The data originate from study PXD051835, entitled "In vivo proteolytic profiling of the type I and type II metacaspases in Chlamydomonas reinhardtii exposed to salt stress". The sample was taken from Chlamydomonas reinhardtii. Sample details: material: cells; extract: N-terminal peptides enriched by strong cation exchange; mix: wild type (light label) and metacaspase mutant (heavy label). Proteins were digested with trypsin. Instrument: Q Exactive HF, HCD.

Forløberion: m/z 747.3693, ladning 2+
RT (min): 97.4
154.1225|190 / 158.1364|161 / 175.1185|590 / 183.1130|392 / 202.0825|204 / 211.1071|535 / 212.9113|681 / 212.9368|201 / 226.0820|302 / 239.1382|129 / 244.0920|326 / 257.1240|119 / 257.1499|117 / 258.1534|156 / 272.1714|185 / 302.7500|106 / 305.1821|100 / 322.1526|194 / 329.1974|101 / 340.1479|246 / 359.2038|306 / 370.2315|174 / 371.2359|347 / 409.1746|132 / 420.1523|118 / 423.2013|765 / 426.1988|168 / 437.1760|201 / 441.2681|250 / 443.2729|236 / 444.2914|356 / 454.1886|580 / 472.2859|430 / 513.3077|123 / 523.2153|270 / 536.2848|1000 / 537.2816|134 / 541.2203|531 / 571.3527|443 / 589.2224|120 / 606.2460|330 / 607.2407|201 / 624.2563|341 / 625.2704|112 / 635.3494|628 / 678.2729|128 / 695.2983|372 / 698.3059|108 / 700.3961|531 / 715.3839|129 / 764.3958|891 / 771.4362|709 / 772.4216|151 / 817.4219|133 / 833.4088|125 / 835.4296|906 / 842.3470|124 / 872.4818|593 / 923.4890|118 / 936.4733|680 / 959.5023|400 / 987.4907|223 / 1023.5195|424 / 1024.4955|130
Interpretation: QVENSTAEVLTM[Oxidation]R (99%)
Modified residues: oxidation on M12; Theoretical neutral mass: 1492.7192 Da; Error: +3.3 ppm; Matched intensity: 61%; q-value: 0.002; Order taken from the database: Q1-N4
Peak assignments:
m/z 175.1185: y1
m/z 202.0825: int NS
m/z 211.1071: b2-17
m/z 226.0820: int EN-18
m/z 244.0920: int EN
m/z 258.1534: y2-64
m/z 322.1526: y2
m/z 340.1479: b3-17
m/z 359.2038: y3-64
m/z 423.2013: y3
m/z 454.1886: b4-17
m/z 472.2859: y4-64
m/z 536.2848: y4
m/z 541.2203: b5-17
m/z 571.3527: y5-64
m/z 635.3494: y5
m/z 700.3961: y6-64
m/z 764.3958: y6
m/z 771.4362: y7-64
m/z 817.4219: y7-18
m/z 835.4296: y7
m/z 842.3470: b8-17
m/z 872.4818: y8-64
m/z 936.4733: y8
m/z 1023.5195: y9